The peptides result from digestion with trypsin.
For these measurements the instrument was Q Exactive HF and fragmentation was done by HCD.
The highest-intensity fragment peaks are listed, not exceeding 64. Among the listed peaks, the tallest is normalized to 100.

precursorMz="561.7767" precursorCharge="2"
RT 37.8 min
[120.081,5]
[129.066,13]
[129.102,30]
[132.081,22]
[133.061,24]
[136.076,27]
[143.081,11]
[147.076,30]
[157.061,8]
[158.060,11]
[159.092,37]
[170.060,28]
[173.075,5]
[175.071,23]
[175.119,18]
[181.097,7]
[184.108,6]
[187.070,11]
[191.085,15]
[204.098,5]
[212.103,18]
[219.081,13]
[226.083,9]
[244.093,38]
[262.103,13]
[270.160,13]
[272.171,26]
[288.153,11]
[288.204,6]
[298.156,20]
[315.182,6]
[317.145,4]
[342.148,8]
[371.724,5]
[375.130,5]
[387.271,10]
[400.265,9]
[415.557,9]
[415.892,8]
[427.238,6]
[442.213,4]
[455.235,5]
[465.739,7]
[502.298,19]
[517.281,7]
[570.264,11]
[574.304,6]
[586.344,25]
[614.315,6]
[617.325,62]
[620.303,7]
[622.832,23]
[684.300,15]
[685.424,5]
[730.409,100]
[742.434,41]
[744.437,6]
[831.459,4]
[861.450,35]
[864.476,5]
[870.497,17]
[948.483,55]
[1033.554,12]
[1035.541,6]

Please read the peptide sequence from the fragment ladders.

The neutral mass calculated from the precursor m/z 561.7767 and charge 2+ is 1121.539 Da.

Stepping through the y ions from the C-terminus, beginning from water plus a proton (19.018):
y1 175.119: +156.101 = R
y2 288.204: +113.085 = L/I
y3 387.271: +99.067 = V
y4 502.298: +115.027 = D
y5 617.325: +115.027 = D
y6 730.409: +113.084 = L/I
y7 861.450: +131.041 = M
y8 948.483: +87.033 = S
From the last y ion to the intact peptide (MH+): 174.06 = possibly S + S

b series (read from the N-terminus; start 1.007, a proton):
b2 175.071: +174.064 = possibly S + S
b3 262.103: +87.032 = S

Reading, N- to C-terminus: (174.064 Da)SMLDDVLR (unresolved stretches are given as masses). L stands for leucine or isoleucine, which have the same mass.

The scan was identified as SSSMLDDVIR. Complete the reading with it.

SS weighs 174.064, for the gap of 174.064.
Peptide mass: 1121.539 Da (calculated).

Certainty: very high
Fragment ions: 147.076 -> a2, 157.061 -> b2-H2O, 175.071 -> b2, 175.119 -> y1, 191.085 -> int(SM-CO), 219.081 -> int(SM), 244.093 -> b3-H2O, 262.103 -> b3, 288.204 -> y2, 375.130 -> b4-H2O, 387.271 -> y3, 465.739 -> y8-H2O(2+), 502.298 -> y4, 617.325 -> y5, 730.409 -> y6, 861.450 -> y7, 948.483 -> y8
Probable co-eluting peptide: WKPPM[+15.9949]IDNPNYQGVWKPR (4+), giving 272.171 -> y2, 315.182 -> b2, 400.265 -> y3, 586.344 -> y4, 742.434 -> y6, 870.497 -> y7, 1033.554 -> y8